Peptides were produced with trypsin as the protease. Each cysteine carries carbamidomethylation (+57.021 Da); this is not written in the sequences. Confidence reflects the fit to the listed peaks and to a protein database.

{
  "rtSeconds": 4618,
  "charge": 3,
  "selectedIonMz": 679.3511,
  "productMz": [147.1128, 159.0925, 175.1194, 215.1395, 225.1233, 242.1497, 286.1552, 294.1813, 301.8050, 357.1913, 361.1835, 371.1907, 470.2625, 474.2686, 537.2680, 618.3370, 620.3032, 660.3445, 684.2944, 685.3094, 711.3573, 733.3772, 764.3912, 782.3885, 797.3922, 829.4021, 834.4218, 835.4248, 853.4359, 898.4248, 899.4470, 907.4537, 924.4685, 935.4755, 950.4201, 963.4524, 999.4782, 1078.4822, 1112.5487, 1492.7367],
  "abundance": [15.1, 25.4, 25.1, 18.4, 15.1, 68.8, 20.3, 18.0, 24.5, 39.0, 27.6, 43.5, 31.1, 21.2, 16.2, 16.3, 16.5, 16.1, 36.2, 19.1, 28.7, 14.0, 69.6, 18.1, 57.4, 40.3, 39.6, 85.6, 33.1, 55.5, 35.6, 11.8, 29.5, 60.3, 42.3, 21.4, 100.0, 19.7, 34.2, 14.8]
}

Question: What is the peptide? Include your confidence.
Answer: IQEVGPGTAALTTLM[Oxidation]NEFK
How sure: confident
Next best: none

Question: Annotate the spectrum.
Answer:
m/z 147.11: y1+
m/z 294.18: y2+
m/z 537.27: y4+
m/z 684.29: y5+
m/z 797.39: y6+
m/z 898.42: y7+
m/z 999.48: y8+
m/z 1112.55: y9+
m/z 242.15: b2+
m/z 371.19: b3+
m/z 470.26: b4+
m/z 853.44: b9+
m/z 924.47: b10+
m/z 620.30: y5-CH4SO+
m/z 935.48: y8-CH4SO+
m/z 1492.74: y14-NH3+
m/z 225.12: b2-NH3+
m/z 764.39: b8-H2O+
m/z 835.42: b9-H2O+
m/z 907.45: b10-NH3+
m/z 215.14: internal-LT
Probable second peptide in the scan: VWAVPTTAMQCEWLGER (3+, m/z 678.66): y1+ 175.12, b2+ 286.16, b3+ 357.19, y3+ 361.18, y4+ 474.27, y5+ 660.34